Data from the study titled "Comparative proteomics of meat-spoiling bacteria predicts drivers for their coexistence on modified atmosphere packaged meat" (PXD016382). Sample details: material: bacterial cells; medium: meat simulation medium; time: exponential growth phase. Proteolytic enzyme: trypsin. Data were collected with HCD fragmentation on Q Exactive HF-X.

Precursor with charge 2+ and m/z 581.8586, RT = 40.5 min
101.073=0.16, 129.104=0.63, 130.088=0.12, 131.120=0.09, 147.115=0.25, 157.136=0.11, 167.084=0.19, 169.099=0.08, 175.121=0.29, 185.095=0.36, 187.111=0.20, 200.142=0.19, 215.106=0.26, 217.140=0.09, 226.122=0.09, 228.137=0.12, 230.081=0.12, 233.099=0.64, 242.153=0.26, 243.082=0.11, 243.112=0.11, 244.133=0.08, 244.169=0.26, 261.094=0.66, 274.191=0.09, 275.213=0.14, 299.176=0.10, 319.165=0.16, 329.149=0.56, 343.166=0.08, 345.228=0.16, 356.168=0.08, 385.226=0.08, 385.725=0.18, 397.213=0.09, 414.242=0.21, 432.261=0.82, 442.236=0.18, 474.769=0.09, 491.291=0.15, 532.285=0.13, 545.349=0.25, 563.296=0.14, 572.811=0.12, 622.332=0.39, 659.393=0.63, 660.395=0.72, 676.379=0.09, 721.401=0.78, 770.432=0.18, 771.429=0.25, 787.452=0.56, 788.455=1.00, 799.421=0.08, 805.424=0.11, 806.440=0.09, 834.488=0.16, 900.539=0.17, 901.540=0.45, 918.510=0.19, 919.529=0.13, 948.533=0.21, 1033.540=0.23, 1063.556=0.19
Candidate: AINVHASLLPK
Match confidence: very likely
Could also be: none
Monoisotopic mass: 1161.6870 Da
Error: +13.5 ppm
Explained intensity: 20%
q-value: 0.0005
Measured neutral mass: 1161.703 Da
Assigned peaks: 129.10 = y1-H2O, 130.09 = y1-NH3, 147.12 = y1, 157.14 = a2, 244.17 = y2, 299.18 = b3, 788.46 = b8-H2O, 806.44 = b8, 901.54 = b9-H2O, 919.53 = b9